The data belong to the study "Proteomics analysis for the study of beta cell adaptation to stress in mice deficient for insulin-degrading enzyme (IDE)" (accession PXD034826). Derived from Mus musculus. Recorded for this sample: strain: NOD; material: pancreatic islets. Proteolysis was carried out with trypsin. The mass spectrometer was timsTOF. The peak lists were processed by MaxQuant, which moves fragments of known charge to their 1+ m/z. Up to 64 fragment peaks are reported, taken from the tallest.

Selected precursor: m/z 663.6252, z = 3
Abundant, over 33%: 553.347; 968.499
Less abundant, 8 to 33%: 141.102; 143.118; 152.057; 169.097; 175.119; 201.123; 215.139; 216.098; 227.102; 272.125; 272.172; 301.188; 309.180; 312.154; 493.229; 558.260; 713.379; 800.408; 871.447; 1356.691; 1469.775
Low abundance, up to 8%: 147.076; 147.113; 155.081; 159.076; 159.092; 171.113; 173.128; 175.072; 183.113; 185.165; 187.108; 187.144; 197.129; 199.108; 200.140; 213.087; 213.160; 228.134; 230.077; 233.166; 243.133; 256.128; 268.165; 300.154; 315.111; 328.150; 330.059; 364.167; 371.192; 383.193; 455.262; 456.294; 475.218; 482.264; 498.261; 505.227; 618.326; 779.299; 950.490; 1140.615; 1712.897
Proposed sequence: SSSDAC[Carbamidomethyl]GPC[Carbamidomethyl]VPASC[Carbamidomethyl]PALPR - 99%
Modifications: carbamidomethylation on C6, carbamidomethylation on C9 and carbamidomethylation on C14 | Precursor mass error: -0.6 ppm | Bonds covered: 9 of 18 | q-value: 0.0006 | Protein: Insulin-like growth factor-binding protein 7 (Igfbp7, Q61581) | Species: Mus musculus | Measured neutral mass: 1987.854 Da | Peptide ends: one end was not made by the enzyme | Stretches of unproven order: S3-V10, A16-L17
Fragment annotation:
968.499	y9+
553.347	y5+
800.408	y7+
871.447	y8+
713.379	y6+
272.172	y2+
175.119	y1+
315.111	int. C[Carbamidomethyl]GP
456.294	y4+
147.076	a2+
256.128	int. PAS
268.165	int. VPA
175.072	b2+
950.490	y9-H2O+